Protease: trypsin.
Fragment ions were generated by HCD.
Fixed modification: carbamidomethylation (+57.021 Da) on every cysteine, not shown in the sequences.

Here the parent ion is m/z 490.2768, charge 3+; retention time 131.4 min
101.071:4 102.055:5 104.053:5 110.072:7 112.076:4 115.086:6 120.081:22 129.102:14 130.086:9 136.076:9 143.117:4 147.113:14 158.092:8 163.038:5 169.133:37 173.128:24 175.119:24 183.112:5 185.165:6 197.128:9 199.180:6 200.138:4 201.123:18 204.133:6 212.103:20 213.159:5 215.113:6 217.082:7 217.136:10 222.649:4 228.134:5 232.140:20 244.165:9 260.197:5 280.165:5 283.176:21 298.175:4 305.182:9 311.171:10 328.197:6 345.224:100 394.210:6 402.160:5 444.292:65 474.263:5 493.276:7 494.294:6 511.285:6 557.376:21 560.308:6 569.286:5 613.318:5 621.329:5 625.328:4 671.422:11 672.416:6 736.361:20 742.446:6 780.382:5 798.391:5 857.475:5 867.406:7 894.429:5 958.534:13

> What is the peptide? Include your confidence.
GGPVTVTDANLVLGR
Assignment confidence: confident

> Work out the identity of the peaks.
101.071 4 ?
102.055 5 ?
104.053 5 ?
110.072 7 ?
112.076 4 ?
115.086 6 ?
120.081 22 ?
129.102 14 ?
130.086 9 ?
136.076 9 ?
143.117 4 ?
147.113 14 ?
158.092 8 y1-NH3
163.038 5 ?
169.133 37 PV-CO internal
173.128 24 VT-CO internal
175.119 24 y1
183.112 5 VT-H2O internal
185.165 6 LV-CO internal
197.128 9 PV internal
199.180 6 ?
200.138 4 NL-CO internal
201.123 18 VT internal
204.133 6 ?
212.103 20 b3
213.159 5 LV internal
215.113 6 y2-NH3
217.082 7 TD internal
217.136 10 ?
222.649 4 y4^2+
228.134 5 NL internal
232.140 20 y2
244.165 9 ?
260.197 5 ?
280.165 5 PVT-H2O internal
283.176 21 a4
298.175 4 PVT internal
305.182 9 ?
311.171 10 b4
328.197 6 y3-NH3
345.224 100 y3
394.210 6 b5-H2O
402.160 5 TDAN internal
444.292 65 y4
474.263 5 ?
493.276 7 b6-H2O
494.294 6 ?
511.285 6 b6
557.376 21 y5
560.308 6 ?
569.286 5 ?
613.318 5 PVTVTD internal
621.329 5 ?
625.328 4 ?
671.422 11 y6
672.416 6 ?
736.361 20 ?
742.446 6 y7
780.382 5 b9-H2O
798.391 5 b9
857.475 5 y8
867.406 7 ?
894.429 5 b10-H2O
958.534 13 y9

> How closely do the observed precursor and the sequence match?
Against the calculated m/z of 490.2755, the error is +2.7 ppm.